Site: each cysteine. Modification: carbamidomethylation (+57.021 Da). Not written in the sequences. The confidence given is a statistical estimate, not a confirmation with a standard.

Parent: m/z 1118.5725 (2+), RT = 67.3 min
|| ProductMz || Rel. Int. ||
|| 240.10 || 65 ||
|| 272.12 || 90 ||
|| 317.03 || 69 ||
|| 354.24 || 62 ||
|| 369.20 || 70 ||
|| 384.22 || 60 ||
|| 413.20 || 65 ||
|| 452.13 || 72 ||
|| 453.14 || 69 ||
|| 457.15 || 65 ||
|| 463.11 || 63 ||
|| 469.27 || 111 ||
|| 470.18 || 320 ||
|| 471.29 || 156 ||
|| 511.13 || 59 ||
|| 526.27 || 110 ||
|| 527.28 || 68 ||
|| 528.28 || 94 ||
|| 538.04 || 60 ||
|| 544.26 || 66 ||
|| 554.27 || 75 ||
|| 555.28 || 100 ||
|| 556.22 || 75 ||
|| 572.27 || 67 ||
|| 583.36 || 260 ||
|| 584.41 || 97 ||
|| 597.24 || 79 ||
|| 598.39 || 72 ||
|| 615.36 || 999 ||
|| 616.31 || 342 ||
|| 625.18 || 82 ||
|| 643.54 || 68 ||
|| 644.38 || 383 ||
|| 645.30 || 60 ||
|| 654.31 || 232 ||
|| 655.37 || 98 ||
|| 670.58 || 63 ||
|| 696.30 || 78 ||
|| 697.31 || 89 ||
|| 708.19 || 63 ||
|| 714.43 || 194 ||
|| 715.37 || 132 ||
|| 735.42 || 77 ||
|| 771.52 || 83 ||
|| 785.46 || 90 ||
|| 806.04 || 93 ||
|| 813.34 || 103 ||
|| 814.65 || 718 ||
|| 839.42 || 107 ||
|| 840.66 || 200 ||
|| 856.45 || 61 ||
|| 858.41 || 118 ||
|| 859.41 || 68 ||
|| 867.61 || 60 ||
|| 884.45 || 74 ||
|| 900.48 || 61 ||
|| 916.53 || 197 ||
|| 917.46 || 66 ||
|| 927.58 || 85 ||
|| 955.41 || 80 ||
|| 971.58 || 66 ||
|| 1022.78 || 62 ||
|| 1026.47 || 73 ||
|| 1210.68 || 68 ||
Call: WGVSAAAAVAAAPAAGGAAAPAAEEK (0.90)
Elemental formula: C98H154N28O32
Intensity explained: 37%
Bonds covered: 9 of 25
Precursor neutral mass: 2235.130 Da
Fragment ions: [(644.38, "y6"), (971.58, "y11"), (1210.68, "y14 +PAA"), (572.27, "b6"), (643.54, "b7 +A"), (714.43, "b8 +A"), (813.34, "b9 +V"), (884.45, "b10 +A"), (955.41, "b11 +A"), (1026.47, "b12 +A"), (839.42, "y9-18"), (554.27, "b6-18"), (625.18, "b7-18"), (696.30, "b8-18"), (544.26, "a6"), (615.36, "a7"), (785.46, "a9"), (856.45, "a10"), (927.58, "a11"), (697.31, "y7-18 or b8-17"), (645.30, "y6 13C")]

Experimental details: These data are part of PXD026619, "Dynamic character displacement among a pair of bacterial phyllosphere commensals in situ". The study covers Rhizobium sp. Leaf68 and Sphingomonas sp. Leaf257. The protease used was trypsin. Spectra from Orbitrap Fusion, fragmentation method HCD. The fragment scans are low resolution (about ±0.5 m/z).